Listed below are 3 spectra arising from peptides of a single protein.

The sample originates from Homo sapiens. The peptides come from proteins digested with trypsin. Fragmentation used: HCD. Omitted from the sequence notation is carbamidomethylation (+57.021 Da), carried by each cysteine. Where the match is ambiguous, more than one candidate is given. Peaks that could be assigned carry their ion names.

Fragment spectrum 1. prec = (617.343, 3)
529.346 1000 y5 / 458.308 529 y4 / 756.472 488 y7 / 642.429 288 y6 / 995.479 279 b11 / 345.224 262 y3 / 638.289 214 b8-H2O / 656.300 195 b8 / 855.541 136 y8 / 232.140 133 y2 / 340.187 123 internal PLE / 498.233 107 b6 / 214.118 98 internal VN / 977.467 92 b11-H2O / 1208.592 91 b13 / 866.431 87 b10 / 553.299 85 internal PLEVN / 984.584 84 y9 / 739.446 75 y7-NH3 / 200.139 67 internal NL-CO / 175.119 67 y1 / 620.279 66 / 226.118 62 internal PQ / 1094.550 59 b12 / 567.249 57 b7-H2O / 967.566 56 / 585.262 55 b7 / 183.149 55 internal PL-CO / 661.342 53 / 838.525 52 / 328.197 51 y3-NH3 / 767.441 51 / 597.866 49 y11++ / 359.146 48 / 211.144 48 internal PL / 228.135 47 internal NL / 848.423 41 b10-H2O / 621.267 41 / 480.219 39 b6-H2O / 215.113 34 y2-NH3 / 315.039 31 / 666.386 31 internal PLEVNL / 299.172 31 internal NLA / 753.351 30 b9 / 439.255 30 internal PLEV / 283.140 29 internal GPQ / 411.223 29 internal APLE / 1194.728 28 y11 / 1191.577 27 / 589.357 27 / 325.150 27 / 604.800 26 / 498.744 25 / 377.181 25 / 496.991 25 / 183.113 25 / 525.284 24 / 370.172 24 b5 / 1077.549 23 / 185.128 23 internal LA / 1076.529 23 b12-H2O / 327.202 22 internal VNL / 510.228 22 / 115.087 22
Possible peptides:
#1 AGSGPQSAPLEVNLAILGR	99%

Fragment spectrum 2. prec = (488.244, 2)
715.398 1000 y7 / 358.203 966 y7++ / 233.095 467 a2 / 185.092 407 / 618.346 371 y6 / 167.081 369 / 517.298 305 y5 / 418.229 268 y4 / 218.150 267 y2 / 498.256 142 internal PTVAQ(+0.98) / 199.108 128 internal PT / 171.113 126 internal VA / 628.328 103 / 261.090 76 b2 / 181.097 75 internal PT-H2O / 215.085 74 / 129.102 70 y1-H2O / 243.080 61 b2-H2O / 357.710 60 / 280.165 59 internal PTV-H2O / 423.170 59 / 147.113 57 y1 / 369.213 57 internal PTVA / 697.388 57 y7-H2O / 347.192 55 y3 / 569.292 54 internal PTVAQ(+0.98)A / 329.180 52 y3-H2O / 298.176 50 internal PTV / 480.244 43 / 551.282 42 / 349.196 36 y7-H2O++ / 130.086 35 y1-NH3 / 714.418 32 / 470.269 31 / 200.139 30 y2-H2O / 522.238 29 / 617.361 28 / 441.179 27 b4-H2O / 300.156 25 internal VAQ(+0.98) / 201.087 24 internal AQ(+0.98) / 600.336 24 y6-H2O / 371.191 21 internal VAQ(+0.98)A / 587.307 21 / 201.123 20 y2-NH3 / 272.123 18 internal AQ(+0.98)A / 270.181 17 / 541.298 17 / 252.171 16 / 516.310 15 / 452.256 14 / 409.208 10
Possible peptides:
#1 EMPTVAQ(+0.98)AK	99%

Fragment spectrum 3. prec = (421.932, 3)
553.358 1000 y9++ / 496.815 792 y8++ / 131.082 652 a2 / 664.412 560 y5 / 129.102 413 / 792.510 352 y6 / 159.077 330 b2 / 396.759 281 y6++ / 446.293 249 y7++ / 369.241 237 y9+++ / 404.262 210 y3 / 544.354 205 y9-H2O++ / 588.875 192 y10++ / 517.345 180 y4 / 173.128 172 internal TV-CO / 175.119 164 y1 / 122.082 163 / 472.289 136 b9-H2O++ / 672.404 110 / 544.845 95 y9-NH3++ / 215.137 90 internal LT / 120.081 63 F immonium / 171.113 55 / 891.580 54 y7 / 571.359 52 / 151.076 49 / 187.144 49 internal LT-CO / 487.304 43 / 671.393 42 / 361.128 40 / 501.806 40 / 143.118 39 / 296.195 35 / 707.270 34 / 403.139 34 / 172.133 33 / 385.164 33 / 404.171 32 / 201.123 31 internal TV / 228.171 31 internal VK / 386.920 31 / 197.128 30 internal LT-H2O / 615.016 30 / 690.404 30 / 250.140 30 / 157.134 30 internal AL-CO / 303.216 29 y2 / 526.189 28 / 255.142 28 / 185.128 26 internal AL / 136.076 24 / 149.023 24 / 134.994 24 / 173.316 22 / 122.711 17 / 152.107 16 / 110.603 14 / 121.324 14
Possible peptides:
#1 SALTVKFLTKR	99%

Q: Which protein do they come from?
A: Ras-like protein family member 12 (RASL12, Q9NYN1).

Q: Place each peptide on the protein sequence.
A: AGSGPQSAPLEVNLAILGR (10-28), SALTVKFLTKR (34-44), EMPTVAQAK (231-239).

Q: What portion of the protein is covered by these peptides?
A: Together they cover 39 out of 266 residues (15%).